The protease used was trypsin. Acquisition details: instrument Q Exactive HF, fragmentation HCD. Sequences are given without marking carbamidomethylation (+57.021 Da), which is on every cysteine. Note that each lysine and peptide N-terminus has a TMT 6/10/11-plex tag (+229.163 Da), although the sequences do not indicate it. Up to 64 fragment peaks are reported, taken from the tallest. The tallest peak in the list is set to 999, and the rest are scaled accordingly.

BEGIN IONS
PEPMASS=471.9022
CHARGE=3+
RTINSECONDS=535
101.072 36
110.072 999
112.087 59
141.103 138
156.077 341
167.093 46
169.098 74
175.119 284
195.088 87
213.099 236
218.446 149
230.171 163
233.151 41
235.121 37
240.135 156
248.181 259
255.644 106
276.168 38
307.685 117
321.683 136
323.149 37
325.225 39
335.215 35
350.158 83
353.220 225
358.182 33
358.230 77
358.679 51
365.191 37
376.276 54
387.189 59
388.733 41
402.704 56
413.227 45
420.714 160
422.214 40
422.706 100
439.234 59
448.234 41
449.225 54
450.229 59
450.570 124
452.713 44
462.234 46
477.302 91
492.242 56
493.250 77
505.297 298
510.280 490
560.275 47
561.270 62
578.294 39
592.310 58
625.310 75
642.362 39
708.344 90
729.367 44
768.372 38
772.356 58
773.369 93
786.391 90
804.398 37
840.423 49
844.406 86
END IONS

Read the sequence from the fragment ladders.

Neutral precursor mass: 1412.685 Da, from m/z 471.9022 at charge 3+.

y-ion series, C-terminus onward, starting at 19.018 (water plus a proton):
y1 175.119: +156.101 = R
y2 276.168: +101.049 = T
y3 413.227: +137.059 = H
y4 510.280: +97.053 = P
y5 625.310: +115.030 = D
MH+ exceeds the last y ion by 788.38, corresponding to an unread stretch

Here is the b series, read from the N-terminus and starting from a proton (1.007):
b 358.230: +357.223 = maybe Q, or A + G, after taking off the terminal +229.16; order not shown
b 505.297: +147.067 = F
b 642.362: +137.065 = H

From b 642.362, y 625.310 and the neutral mass: 147.03 = M(+15.99)

Partial sequence: [357.223 Da]FHM[Oxidation]DPHTR.

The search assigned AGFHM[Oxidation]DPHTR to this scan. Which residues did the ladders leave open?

357.223: [TMT6plex]-AG, 357.222 by calculation
Whole peptide: calculated 1412.682 Da, measured 1412.685.

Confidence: 99%
Peak identities:
- imm H, 110.07
- imm R-NH3, 112.09
- y1, 175.12
- whole tag, 230.17
- internal PH, 235.12
- y4++, 255.64
- y2, 276.17
- b4++, 321.68
- b2, 358.23
- y3, 413.23
- prec-CH4SO+++, 450.57
- b6++, 452.71
- a3, 477.30
- b7-H2O++, 492.24
- y4-NH3, 493.25
- b3, 505.30
- y4, 510.28
- y5, 625.31
- b4, 642.36
- y6-CH4SO, 708.34
- b6-CH4SO, 840.42